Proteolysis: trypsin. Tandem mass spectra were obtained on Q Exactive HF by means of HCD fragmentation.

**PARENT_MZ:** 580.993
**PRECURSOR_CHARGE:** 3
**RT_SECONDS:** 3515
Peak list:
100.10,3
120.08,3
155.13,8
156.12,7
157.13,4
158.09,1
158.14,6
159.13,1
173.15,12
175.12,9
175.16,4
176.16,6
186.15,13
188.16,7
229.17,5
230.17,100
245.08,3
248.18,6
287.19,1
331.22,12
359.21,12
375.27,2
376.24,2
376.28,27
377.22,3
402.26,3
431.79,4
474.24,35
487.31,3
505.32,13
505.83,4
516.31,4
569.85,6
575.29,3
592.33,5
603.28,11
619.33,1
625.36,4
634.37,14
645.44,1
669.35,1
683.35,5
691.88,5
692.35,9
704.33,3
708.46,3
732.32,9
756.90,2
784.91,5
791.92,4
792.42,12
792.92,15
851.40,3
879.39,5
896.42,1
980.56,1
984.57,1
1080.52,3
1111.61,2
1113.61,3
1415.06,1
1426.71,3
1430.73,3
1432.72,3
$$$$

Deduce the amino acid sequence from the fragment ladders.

The neutral mass of the precursor (m/z 580.993, 3+) is 1739.957 Da.

b ions: N-terminus first, starting mass one proton (1.007):
b1 359.21: +358.20 = E with the terminal +229.16
b2 474.24: +115.03 = D
b3 603.28: +129.04 = E
b4 732.32: +129.04 = E
b5 879.39: +147.07 = F
Last b -> MH+ - H2O (whole peptide): 843.56 = an open gap

Combined: (+229.16)-EDEEF[843.56]. These steps give only the mass of each gap.

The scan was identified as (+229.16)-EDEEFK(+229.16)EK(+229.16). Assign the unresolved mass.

843.56: K(+229.16)EK(+229.16), 843.558 by calculation
Total: 1739.955 Da calculated, 1739.957 Da from the precursor.

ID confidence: 99%
Ion assignments:
- y1, 376.28
- y2, 505.32
- y3 2+, 431.79
- y5 2+, 569.85
- y6 2+, 634.37
- y7 2+, 691.88
- b1, 359.21
- b2, 474.24
- b3, 603.28
- b4, 732.32
- b5, 879.39
- b7 2+, 683.35
- y2-H2O, 487.31
- y6-H2O 2+, 625.36
- a1, 331.22
- a3, 575.29
- a4, 704.33
- a5, 851.40
- imm. F, 120.08
- tag ion, 230.17